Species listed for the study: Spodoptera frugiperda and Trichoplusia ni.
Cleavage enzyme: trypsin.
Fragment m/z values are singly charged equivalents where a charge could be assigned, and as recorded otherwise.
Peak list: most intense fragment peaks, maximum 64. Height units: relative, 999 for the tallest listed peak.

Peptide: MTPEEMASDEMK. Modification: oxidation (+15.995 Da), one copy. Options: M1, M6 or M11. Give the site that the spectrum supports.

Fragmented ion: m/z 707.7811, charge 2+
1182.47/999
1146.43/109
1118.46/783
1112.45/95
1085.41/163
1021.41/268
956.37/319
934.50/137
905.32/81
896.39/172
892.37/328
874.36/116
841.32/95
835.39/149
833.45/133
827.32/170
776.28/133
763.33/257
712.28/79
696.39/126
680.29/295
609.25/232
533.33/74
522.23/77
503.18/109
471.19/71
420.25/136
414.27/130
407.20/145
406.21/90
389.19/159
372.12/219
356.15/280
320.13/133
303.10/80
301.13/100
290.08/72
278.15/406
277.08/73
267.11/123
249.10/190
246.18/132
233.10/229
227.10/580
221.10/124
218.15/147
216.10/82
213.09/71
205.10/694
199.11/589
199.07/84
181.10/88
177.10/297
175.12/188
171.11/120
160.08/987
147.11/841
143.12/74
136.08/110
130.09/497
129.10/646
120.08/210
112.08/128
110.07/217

The answer is M6, corresponding to MTPEEM[Oxidation]ASDEMK. Ion(s) b2 at 233.10, y8 at 956.37 and y10 at 1182.47: match for M6, no match for M1. Agreement with y2 at 278.15, y5 at 609.25 and y6 at 680.29 is found for M6 but not for M11.

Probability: 0.99
Ion assignments:
- 147.11: y1
- 278.15: y2
- 407.20: y3
- 522.23: y4
- 609.25: y5
- 680.29: y6
- 827.32: y7
- 956.37: y8
- 1085.41: y9
- 1182.47: y10
- 233.10: b2
- 129.10: y1-H2O
- 130.09: y1-NH3
- 389.19: y3-H2O
- 763.33: y7-CH4SO
- 892.37: y8-CH4SO
- 1021.41: y9-CH4SO
- 1118.46: y10-CH4SO
- 205.10: a2
- 356.15: internal-PEE
- 503.18: internal-PEEM[Oxidation]